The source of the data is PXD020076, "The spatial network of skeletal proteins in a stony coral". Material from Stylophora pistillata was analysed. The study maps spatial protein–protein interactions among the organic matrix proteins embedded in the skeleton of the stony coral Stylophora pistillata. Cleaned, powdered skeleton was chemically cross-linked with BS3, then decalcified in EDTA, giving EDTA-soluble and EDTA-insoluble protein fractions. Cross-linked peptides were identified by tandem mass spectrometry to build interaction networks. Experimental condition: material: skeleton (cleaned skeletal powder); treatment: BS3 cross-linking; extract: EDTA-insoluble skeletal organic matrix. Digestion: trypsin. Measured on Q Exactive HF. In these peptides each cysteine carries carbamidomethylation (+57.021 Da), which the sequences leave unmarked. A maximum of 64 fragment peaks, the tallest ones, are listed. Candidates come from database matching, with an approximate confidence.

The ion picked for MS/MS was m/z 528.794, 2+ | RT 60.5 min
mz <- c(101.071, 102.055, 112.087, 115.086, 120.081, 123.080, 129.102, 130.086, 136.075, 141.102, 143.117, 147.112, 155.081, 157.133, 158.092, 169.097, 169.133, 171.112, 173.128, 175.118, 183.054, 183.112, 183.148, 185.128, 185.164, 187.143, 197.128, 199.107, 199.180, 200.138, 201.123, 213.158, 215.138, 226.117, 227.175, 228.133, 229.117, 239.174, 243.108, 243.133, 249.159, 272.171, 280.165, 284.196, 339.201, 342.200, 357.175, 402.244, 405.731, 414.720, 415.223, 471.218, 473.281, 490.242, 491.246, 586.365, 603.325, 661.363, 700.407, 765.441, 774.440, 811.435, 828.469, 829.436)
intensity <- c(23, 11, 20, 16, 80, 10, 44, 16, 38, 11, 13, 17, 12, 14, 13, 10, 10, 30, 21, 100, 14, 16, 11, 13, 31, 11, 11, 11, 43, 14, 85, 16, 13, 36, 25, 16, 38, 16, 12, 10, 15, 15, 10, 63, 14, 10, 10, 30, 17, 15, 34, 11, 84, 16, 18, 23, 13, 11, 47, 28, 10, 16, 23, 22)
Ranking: {"DLQNIAGGIR": 0.99}
Monoisotopic mass: 1055.5724 Da; Intensity explained: 36%; Cleavages seen: 6 of 9; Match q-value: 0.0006; Neutral mass: 1055.573 Da; Stretches of unproven order: D1-L2, G7-I9
Matched peaks: 101.07 (Imm-Q), 112.09 (Imm-R-NH3), 158.09 (y_1-NH3), 175.12 (y_1), 201.12 (a_2), 228.13 (int(GGI)), 229.12 (b_2), 357.18 (b_3), 402.24 (y_4), 471.22 (b_4), 473.28 (y_5), 586.37 (y_6), 700.41 (y_7), 811.44 (y_8-NH3), 828.47 (y_8)